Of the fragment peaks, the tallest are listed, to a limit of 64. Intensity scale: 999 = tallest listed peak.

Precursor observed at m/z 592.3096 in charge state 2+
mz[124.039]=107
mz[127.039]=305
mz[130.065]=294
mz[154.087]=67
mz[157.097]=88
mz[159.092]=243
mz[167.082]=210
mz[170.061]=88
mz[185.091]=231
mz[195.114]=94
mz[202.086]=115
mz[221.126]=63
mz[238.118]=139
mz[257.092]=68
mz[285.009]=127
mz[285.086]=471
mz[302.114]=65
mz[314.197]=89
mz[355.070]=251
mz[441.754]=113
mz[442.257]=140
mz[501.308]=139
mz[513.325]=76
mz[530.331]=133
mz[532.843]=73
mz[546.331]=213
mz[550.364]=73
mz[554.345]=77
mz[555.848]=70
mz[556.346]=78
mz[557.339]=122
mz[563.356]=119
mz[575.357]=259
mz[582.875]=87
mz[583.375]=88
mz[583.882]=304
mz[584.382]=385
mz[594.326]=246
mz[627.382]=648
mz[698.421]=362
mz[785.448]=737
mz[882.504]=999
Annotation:
ion	m/z
imm. W	159.09
b2	302.11
y5++	314.20
y8++	441.75
y4	530.33
y5	627.38
y6	698.42
y7	785.45
y8	882.50
Rank 1: WDPSAPERIL - 0.99
Modifications: none
Molecular formula: C54H82N14O16
Theoretical neutral mass: 1182.6033 Da
Error: +1.1 ppm
Matched intensity: 39%
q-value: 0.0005
Measured neutral mass: 1182.605 Da
Termini: one end was not made by the enzyme
Order not fixed by the main ion series: W1-D2, E7-L10

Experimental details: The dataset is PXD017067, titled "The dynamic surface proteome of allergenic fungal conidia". Experimental condition: material: resting conidia. Protease: trypsin. Spectra from Q Exactive.